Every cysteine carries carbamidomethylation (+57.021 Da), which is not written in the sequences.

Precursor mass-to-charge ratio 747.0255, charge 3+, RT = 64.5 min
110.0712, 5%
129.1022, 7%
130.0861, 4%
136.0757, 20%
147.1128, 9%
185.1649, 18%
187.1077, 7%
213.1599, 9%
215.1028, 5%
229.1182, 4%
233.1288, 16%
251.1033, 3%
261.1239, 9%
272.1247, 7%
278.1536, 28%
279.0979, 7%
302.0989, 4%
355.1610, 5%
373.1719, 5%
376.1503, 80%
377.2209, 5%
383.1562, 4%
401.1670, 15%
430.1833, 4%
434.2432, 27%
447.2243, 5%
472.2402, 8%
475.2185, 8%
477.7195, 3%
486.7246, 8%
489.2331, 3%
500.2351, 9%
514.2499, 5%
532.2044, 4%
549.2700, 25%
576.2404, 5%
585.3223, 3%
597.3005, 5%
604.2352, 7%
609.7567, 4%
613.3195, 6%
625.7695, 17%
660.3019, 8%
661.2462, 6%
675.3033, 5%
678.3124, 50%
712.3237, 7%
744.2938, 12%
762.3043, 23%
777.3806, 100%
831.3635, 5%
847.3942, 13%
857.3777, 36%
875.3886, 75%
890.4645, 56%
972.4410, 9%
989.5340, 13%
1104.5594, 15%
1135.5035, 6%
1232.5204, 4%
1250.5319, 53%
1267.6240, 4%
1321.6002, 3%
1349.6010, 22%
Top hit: YDSTHGTLPYDVIVEDGVMK
Posterior probability: 99%
Competing matches: -
PTMs: none
Mass error: +1.4 ppm
Intensity explained: 90%
Cleavages seen: 15 of 19
Precursor neutral mass: 2238.055 Da
Order not shown by the fragments: Y1-D2, S3-H5, G6-T7
Annotation: 110.0712 -> immonium H | 129.1022 -> y_1-H2O | 130.0861 -> y_1-NH3 | 136.0757 -> immonium Y | 147.1128 -> y_1 | 185.1649 -> int. VI-CO | 187.1077 -> int. DV-CO | 213.1599 -> int. VI | 215.1028 -> int. DV | 229.1182 -> int. VE | 251.1033 -> a_2 | 261.1239 -> y_2-NH3 | 272.1247 -> int. DGV | 278.1536 -> y_2 | 279.0979 -> b_2 | 302.0989 -> int. EDG | 376.1503 -> int. PYD | 377.2209 -> y_3 | 401.1670 -> int. VEDG | 434.2432 -> y_4 | 475.2185 -> int. PYDV | 477.7195 -> b_9-H2O^2+ | 486.7246 -> b_9^2+ | 489.2331 -> int. LPYD | 549.2700 -> y_5 | 576.2404 -> a_5 | 604.2352 -> b_5 | 625.7695 -> b_11^2+ | 660.3019 -> y_6-H2O | 675.3033 -> b_12^2+ | 678.3124 -> y_6 | 744.2938 -> b_7-H2O | 762.3043 -> b_7 | 777.3806 -> y_7 | 847.3942 -> a_8 | 857.3777 -> b_8-H2O | 875.3886 -> b_8 | 890.4645 -> y_8 | 972.4410 -> b_9 | 989.5340 -> y_9 | 1104.5594 -> y_10 | 1135.5035 -> b_10 | 1232.5204 -> b_11-H2O | 1250.5319 -> b_11 | 1267.6240 -> y_11 | 1321.6002 -> a_12 | 1349.6010 -> b_12

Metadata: Source species: Dehalobacter restrictus. Protease for the digest: trypsin. The fragmentation method was HCD, and the measurements were made on Orbitrap Exploris 480.